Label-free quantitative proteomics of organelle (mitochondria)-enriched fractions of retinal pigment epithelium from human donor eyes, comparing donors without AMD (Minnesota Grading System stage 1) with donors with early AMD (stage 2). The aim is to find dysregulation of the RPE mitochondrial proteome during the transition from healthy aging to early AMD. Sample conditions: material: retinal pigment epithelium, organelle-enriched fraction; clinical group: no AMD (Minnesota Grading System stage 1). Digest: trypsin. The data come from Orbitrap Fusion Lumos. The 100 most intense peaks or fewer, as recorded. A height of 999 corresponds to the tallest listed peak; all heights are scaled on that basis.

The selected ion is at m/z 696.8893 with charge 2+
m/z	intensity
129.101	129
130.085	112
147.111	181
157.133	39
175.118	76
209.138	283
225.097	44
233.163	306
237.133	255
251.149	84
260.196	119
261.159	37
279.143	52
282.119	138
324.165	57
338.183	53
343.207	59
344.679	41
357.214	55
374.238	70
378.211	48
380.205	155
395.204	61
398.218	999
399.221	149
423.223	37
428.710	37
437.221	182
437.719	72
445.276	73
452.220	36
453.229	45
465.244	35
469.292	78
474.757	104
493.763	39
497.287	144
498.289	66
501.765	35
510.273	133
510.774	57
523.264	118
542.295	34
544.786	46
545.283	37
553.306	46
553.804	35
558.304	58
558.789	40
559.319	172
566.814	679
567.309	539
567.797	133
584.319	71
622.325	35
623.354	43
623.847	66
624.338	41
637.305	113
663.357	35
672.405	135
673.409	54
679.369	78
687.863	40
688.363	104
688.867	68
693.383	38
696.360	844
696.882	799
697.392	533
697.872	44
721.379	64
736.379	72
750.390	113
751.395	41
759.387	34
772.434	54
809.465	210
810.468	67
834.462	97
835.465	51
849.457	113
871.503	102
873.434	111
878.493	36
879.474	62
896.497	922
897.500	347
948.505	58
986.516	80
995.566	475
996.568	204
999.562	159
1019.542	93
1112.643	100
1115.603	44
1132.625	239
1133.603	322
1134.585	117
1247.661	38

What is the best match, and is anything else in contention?
1. FIHVSHLNANIK	confident, 99%

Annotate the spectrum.
- b_3, 398.218
- y_8, 896.497
- y_10++, 566.814
- y_9, 995.566
- y_8 13C, 897.500
- a_2, 233.163
- internal HV-CO, 209.138
- internal HV, 237.133
- y_10, 1132.625
- y_7, 809.465
- y_9 13C, 996.568
- y_1, 147.111
- y_5, 559.319
- b_3-H2O, 380.205
- b_3 13C, 399.221
- b_4, 497.287
- y_6, 672.405
- b_9++, 510.273
- y_1-H2O, 129.101
- y_2, 260.196
- y_1-NH3, 130.085
- b_8++, 474.757
- b_7, 834.462
- b_9, 1019.542
- internal IH, 251.149
- a_4, 469.292
- y_4, 445.276
- b_5, 584.319
- y_3, 374.238
- y_7 13C, 810.468
- b_4 13C, 498.289
- b_11++, 623.847
- b_6, 721.379
- y_8-NH3, 879.474
- y_10-NH3++, 558.304
- b_8, 948.505
- internal HVS, 324.165
- b_9++ 13C, 510.774
- y_3-NH3, 357.214
- y_6 13C, 673.409
- internal SHL, 338.183
- b_7 13C, 835.465
- y_10-NH3, 1115.603
- internal SH, 225.097
- y_11++, 623.354
- b_10-NH3++, 558.789
- a_6, 693.383
- b_2, 261.159
- y_8-H2O, 878.493
- b_9-NH3++, 501.765
- y_5-NH3, 542.295
Likely interfering peptide: SGHLQVNTTLPAR/2 at m/z 697.38, with y_1 175.118, b_3 282.119, y_3 343.207, b_4 395.204, b_5 523.264, b_7 736.379, y_7 772.434, y_8 871.503, y_9 999.562, y_10 1112.643